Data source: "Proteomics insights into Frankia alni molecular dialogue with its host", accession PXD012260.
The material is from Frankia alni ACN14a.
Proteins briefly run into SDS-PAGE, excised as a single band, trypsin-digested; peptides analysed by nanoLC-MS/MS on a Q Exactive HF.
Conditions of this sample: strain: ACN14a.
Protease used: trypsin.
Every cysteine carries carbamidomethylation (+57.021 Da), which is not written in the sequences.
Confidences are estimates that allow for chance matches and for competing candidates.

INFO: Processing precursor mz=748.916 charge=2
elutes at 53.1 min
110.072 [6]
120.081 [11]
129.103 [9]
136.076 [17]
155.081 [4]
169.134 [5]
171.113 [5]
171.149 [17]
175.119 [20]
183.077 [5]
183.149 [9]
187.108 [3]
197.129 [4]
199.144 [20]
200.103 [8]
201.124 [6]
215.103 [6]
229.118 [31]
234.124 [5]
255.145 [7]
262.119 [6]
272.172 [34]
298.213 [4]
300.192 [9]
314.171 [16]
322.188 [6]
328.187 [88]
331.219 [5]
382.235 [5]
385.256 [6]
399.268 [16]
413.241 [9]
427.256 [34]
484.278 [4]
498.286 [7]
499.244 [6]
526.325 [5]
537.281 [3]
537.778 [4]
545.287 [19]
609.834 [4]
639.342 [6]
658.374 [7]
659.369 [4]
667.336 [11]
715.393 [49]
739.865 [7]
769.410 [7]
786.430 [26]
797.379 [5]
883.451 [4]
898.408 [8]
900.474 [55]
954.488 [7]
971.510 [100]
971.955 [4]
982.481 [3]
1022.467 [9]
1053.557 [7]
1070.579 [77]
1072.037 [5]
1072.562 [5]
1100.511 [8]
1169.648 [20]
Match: LDVVVANAGICIPR
Conf.: very strong
Elemental formula: C65H113N19O19S | Cleavages seen: 12 of 13 | Source protein: Carveol dehydrogenase ((+)-trans-carveol dehydrogenase) (CDH), NAD(P)-binding domain (FRAAL3338, Q0RKH6) | Precursor neutral mass: 1495.817 Da | Residues the ladder does not order: L1-D2
Ion assignments: {"175.119": "y1", "272.172": "y2", "385.256": "y3", "545.287": "y4", "658.374": "y5", "715.393": "y6", "786.430": "y7", "900.474": "y8", "971.510": "y9", "1070.579": "y10", "1169.648": "y11", "229.118": "b2", "328.187": "b3", "427.256": "b4", "526.325": "b5", "255.145": "y2-17", "769.410": "y7-17", "883.451": "y8-17", "954.488": "y9-17", "1053.557": "y10-17", "201.124": "a2", "300.192": "a3", "171.113": "int VA", "171.149": "int VV-28", "187.108": "int DV-28", "199.144": "int VV", "215.103": "int DV", "298.213": "int VVV", "314.171": "int DVV", "413.241": "int DVVV"}